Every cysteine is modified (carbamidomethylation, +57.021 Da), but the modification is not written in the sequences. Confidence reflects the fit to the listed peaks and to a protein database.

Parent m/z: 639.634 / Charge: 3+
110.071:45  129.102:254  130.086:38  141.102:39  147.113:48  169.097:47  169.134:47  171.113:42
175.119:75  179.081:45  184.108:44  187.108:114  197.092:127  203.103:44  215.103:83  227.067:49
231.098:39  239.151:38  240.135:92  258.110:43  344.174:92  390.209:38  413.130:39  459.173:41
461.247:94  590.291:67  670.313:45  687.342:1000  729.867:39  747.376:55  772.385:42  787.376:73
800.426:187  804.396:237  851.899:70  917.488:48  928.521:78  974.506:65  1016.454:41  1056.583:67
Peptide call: [+42.0106]-ATEDEGSEQKIPEATNR
Match probability: 0.99
Could also be: none
Mods: acetylation on the N-terminus | Matched intensity: 64% | Bond coverage: 11 of 16 | Precursor neutral mass: 1915.880 Da
Fragment annotation:
110.071:45 [none]  129.102:254 [none]  130.086:38 [none]  141.102:39 [none]  147.113:48 [none]  169.097:47 [none]  169.134:47 [none]  171.113:42 [none]
175.119:75 [y1]  179.081:45 [none]  184.108:44 [none]  187.108:114 [a2]  197.092:127 [b2-H2O]  203.103:44 [internal TE-CO]  215.103:83 [b2]  227.067:49 [none]
231.098:39 [internal TE]  239.151:38 [none]  240.135:92 [none]  258.110:43 [internal EQ]  344.174:92 [y6++]  390.209:38 [y3]  413.130:39 [none]  459.173:41 [b4]
461.247:94 [y4]  590.291:67 [y5]  670.313:45 [y6-NH3]  687.342:1000 [y6]  729.867:39 [y13++]  747.376:55 [none]  772.385:42 [none]  787.376:73 [y14++]
800.426:187 [y7]  804.396:237 [none]  851.899:70 [y15++]  917.488:48 [none]  928.521:78 [y8]  974.506:65 [none]  1016.454:41 [none]  1056.583:67 [y9]

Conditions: The material is from Homo sapiens. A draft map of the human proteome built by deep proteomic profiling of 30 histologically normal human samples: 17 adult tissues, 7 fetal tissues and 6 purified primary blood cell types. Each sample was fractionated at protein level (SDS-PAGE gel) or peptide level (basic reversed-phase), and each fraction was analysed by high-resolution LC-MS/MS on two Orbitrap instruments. Protein cleavage by trypsin. Note that fragmentation was by HCD.